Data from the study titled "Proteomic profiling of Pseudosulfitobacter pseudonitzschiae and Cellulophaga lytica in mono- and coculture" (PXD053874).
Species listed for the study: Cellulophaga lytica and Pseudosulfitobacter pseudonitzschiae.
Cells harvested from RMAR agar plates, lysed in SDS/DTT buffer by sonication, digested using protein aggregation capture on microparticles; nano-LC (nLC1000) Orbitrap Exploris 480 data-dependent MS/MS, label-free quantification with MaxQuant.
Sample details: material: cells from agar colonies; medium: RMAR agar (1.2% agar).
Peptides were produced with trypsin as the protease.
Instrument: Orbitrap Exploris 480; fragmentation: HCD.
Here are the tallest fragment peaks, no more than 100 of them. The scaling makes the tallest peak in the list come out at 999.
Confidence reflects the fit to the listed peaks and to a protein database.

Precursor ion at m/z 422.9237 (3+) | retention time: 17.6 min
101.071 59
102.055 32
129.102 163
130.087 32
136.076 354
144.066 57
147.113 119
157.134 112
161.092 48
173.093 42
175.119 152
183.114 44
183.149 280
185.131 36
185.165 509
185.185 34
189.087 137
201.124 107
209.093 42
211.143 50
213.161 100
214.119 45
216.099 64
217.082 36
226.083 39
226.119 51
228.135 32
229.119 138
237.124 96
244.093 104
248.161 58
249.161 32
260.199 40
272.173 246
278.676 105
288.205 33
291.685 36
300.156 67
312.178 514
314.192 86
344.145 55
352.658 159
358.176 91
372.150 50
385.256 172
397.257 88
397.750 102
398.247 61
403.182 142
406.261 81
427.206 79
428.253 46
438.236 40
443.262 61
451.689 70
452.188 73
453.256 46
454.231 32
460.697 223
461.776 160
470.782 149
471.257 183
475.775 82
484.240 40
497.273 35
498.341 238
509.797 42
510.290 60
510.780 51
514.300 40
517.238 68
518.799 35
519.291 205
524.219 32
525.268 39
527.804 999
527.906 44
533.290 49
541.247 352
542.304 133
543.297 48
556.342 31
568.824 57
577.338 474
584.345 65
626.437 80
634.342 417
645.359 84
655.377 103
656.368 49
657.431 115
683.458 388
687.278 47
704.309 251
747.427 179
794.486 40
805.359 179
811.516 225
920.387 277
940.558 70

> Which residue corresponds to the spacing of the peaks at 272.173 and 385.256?
A difference of 113.083 is observed; it matches leucine or isoleucine (L/I), residue mass 113.084.

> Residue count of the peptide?
11 residues long.

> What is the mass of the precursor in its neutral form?
The neutral mass is 1265.749 Da, from (m/z − 1.00728) × 3.

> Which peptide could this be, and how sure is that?
LVNEQGKLLPR
Match confidence: very high, 99%
Also possible: none close

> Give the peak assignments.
{"y1": 175.119, "y2": 272.173, "y3": 385.256, "y4": 498.341, "y5": 626.437, "y6": 683.458, "y7": 811.516, "y7²⁺": 406.261, "y8": 940.558, "y8²⁺": 470.782, "y8³⁺": 314.192, "y9²⁺": 527.804, "y10²⁺": 577.338, "b2": 213.161, "y7-NH3": 794.486, "y7-NH3²⁺": 397.750, "y8-H2O²⁺": 461.776, "y9-H2O²⁺": 518.799, "y9-NH3²⁺": 519.291, "y10-NH3²⁺": 568.824, "b4-H2O": 438.236, "a2": 185.165, "internal NEQ": 372.150, "imm Q": 101.071, "imm E": 102.055}
Probably co-isolated: INKDIAIDTYNDHR (4+), giving b2 228.135, y2 312.178, y3 427.206, b4 471.257, y4 541.247, b5 584.345, b6 655.377, y5 704.309, y6 805.359, y7 920.387